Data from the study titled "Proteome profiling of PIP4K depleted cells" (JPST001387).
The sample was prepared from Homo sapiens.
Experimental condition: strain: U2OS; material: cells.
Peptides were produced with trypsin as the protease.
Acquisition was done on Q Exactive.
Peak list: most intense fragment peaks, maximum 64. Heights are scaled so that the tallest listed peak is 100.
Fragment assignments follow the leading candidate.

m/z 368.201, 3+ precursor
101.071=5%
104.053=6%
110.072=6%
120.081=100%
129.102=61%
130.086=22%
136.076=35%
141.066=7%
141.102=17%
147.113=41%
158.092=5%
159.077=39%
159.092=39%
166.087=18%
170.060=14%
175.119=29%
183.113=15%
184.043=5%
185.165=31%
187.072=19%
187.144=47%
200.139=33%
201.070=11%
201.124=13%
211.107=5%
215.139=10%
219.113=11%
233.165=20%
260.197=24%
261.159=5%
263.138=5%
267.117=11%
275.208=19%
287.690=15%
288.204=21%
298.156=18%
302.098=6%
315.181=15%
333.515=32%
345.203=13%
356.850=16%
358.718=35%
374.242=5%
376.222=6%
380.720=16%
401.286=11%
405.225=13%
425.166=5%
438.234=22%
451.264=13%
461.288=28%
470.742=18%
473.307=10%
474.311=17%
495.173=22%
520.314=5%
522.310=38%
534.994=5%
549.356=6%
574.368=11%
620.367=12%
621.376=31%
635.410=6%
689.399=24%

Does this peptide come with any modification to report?
No, nothing to report.

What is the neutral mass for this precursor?
That works out to 1101.581 Da: (m/z − 1.00728) × 3.

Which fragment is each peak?
129.102: y1-18
130.086: y1-17
147.113: y1
159.092: imm(W)
200.139: a2
211.107: b2-17
275.208: y2
287.690: y4^2+
302.098: int(DAD)
345.203: y5^2+
380.720: y6^2+
438.234: y7^2+
461.288: y3
574.368: y4
689.399: y5

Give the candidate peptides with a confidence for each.
NLDADIWKK
Posterior probability: 99%

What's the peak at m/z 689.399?
Peak m/z 689.399 -> y5: the last 5 residues (DIWKK), charge 1+.

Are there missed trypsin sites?
1: after K8.

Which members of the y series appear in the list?
y1, y2, y3, y4, y5, y6 and y7.